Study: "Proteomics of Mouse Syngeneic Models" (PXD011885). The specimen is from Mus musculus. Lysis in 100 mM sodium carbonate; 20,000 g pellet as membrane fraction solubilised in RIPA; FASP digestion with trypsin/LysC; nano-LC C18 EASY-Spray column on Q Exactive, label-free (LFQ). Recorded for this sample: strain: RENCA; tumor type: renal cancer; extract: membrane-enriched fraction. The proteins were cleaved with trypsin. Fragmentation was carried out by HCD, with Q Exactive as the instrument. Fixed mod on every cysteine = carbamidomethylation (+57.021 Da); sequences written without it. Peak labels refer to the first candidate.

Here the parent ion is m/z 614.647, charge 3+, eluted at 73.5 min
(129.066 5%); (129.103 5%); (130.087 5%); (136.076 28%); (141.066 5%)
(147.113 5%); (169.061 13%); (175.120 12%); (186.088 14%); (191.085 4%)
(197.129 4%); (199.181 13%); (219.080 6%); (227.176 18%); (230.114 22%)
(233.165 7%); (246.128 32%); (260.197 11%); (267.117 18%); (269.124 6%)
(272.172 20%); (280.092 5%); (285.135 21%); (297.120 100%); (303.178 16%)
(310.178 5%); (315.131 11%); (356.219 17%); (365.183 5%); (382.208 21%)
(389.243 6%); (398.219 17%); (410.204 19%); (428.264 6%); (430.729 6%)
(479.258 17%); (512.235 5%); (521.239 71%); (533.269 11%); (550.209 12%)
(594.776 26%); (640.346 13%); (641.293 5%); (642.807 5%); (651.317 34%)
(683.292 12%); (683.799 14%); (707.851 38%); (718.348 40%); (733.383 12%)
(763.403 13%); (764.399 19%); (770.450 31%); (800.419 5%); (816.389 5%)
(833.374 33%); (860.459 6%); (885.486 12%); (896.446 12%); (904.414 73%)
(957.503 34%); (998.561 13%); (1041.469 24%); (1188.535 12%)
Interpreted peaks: 175.120 y1, 303.178 y2, 533.269 y4, 718.348 y6, 833.374 y7, 904.414 y8, 1041.469 y9, 521.239 y9^2, 1188.535 y10, 594.776 y10^2, 651.317 y11^2, 707.851 y12^2, 764.399 y13^2, 315.131 b3, 512.235 y9-H2O^2, 642.807 y11-NH3^2, 169.061 b2-H2O, 297.120 b3-H2O, 410.204 b4-H2O, 186.088 internal-GQ, 199.181 internal-LI-CO, 227.176 internal-LI, 230.114 internal-QT, 285.135 internal-FH, 398.219 internal-LFH
Putative peptide: EGQLILFHADGQTEQR (99%)
Mods: none; Chemical formula: C79H124N24O27; Calculated monoisotopic mass: 1840.9068 Da; Intensity explained: 60%; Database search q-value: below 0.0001; Taxon: Mus musculus